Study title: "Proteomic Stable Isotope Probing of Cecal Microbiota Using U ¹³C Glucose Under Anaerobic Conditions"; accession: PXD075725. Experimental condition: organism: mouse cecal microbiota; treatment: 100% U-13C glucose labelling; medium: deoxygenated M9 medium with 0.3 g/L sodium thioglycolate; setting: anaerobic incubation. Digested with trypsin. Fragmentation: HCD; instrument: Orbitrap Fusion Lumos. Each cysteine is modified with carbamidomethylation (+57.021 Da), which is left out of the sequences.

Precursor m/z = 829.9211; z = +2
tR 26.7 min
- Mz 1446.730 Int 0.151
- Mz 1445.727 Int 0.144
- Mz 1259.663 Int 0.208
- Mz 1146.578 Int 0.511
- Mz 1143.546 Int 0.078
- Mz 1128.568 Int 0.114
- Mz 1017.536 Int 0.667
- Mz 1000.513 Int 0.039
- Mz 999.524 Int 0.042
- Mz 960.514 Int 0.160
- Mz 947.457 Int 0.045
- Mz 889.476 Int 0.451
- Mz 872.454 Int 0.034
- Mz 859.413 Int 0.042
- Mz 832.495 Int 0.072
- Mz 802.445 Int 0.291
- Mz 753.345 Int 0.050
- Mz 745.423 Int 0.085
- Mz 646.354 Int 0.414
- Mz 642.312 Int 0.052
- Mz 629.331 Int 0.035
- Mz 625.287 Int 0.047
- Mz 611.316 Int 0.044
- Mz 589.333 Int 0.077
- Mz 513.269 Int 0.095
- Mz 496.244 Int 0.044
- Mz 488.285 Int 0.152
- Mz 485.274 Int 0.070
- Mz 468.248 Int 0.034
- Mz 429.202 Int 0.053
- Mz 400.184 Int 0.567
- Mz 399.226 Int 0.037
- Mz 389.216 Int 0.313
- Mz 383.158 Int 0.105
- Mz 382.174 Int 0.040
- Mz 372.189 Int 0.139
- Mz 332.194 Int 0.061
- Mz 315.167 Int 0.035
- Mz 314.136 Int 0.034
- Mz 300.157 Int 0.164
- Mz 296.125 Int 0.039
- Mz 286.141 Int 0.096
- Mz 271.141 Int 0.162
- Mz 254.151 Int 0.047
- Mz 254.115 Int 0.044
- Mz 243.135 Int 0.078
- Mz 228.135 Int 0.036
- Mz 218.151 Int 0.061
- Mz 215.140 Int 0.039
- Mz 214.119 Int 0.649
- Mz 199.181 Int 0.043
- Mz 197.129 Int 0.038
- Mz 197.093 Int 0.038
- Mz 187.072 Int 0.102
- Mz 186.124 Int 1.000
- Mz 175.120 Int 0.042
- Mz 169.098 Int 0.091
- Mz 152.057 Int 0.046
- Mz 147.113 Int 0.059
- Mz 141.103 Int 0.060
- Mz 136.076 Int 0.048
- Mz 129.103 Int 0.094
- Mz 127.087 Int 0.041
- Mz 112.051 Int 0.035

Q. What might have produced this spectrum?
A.
* NVGEIADASGVGTVGNAK (99%)

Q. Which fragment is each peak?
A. y1 (147.113); y2 (218.151); y3 (332.194); y4 (389.216); y5 (488.285); y6 (589.333); y7 (646.354); y8 (745.423); y9 (802.445); y10 (889.476); y11 (960.514); y13 (1146.578); y14 (1259.663); y16 (1445.727); b2 (214.119); b3 (271.141); b4 (400.184); b5 (513.269); y1-H2O (129.103); y3-NH3 (315.167); y4-NH3 (372.189); y7-NH3 (629.331); y10-NH3 (872.454); y13-H2O (1128.568); b2-NH3 (197.093); b3-NH3 (254.115); b4-H2O (382.174); b4-NH3 (383.158); b5-NH3 (496.244); b8-NH3 (753.345); a2 (186.124); a5 (485.274); int. GE (187.072); int. EI-CO (215.140); int. EI (243.135); int. VGE (286.141); int. GEI (300.157); int. VGEI (399.226); int. EIAD (429.202); y16 13C (1446.730)

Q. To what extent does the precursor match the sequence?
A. Against the calculated m/z of 829.9208, the error is +0.3 ppm.

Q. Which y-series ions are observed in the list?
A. y1, y2, y3, y4, y5, y6, y7, y8, y9, y10, y11, y13, y14 and y16.